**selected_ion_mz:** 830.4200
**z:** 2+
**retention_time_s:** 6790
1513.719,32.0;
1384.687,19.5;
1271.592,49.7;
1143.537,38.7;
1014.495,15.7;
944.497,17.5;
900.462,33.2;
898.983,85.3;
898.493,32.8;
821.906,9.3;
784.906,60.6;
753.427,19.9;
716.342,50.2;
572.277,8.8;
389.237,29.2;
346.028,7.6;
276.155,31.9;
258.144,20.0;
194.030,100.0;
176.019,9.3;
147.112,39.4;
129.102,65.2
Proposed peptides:
1. LRMAEDALNEQLEK, very high, 99%
PTMs: none
Calculated monoisotopic mass: 1658.8298 Da
Explained intensity: 59%
Bond coverage: 7 of 13
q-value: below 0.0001
Source protein: DNA-directed RNA polymerase subunit beta (rpoB, Q88QP2)
Species: Pseudomonas putida
Measured neutral mass: 1658.825 Da
Order taken from the database: L1-D6, A7-L8
Annotation: 129.102 y1-H2O, 716.342 b6, 1271.592 b11, 147.112 y1, 1143.537 b10, 900.462 b8, 1513.719 b13, 276.155 y2, 389.237 y3, 258.144 y2-H2O, 1384.687 b12, 944.497 y8, 1014.495 b9, 821.906 p-NH3^2, 572.277 b10^2

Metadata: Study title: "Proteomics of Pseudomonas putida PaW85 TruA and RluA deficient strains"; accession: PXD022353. The sample comes from Pseudomonas putida KT2440. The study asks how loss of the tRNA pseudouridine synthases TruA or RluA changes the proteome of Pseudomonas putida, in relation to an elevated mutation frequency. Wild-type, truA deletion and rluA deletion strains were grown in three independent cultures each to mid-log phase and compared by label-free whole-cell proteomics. Recorded for this sample: strain: PaW85 (KT2440 isogenic); material: whole cells; genotype: rluA deletion; medium: M9 glucose + casamino acids; time: mid-log phase. Proteolytic enzyme: trypsin. Spectrometer: LTQ Orbitrap XL.